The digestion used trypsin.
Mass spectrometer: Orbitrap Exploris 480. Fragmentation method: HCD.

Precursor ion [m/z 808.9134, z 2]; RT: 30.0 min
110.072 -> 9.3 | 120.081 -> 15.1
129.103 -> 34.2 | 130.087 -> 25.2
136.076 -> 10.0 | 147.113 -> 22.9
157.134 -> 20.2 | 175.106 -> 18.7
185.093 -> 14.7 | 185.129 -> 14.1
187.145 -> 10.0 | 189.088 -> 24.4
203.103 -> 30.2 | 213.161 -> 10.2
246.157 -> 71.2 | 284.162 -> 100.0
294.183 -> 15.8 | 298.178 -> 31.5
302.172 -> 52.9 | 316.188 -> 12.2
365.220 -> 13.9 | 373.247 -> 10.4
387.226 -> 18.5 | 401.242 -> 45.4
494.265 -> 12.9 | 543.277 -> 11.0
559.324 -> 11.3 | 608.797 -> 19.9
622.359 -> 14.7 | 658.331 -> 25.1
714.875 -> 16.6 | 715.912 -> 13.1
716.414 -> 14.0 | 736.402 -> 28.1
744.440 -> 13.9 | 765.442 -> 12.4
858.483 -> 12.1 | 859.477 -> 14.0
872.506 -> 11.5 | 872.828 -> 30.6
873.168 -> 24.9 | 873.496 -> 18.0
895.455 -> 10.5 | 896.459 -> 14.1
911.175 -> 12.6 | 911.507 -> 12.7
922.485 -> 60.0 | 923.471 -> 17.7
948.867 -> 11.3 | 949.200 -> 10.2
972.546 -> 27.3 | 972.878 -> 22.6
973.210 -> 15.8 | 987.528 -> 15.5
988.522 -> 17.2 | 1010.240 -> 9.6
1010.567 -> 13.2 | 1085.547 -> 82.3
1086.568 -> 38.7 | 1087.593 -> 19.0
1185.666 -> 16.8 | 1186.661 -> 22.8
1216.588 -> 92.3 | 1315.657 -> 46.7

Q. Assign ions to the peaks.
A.
147.113 y(1) +K
294.183 y(2) +F
365.220 y(3) +A
494.265 y(4) +E
622.359 y(5) +K
736.402 y(6) +N
922.485 y(7) +W
1085.547 y(8) +Y
543.277 y(8)(2+)
1216.588 y(9) +M
608.797 y(9)(2+)
1315.657 y(10) +V
658.331 y(10)(2+)
714.875 y(11)(2+) +I
189.088 b(2) +ST
302.172 b(3) +I
401.242 b(4) +V
129.103 y(1)-H2O
130.087 y(1)-NH3
284.162 b(3)-H2O
373.247 a(4)
213.161 int(IV)
120.081 immonium F
136.076 immonium Y

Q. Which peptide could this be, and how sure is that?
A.
#1 STIVMYWNKEAFK - firm
Probably mixed in: TTIAIDPVTRIEGHLKAEVVVENGKVVDAR (4+, m/z 808.21): b(2) 203.103, y(2) 246.157, b(3) 316.188, b(4) 387.226, y(5) 559.324, y(7) 744.440, y(8) 858.483, y(9) 987.528, y(11) 1185.666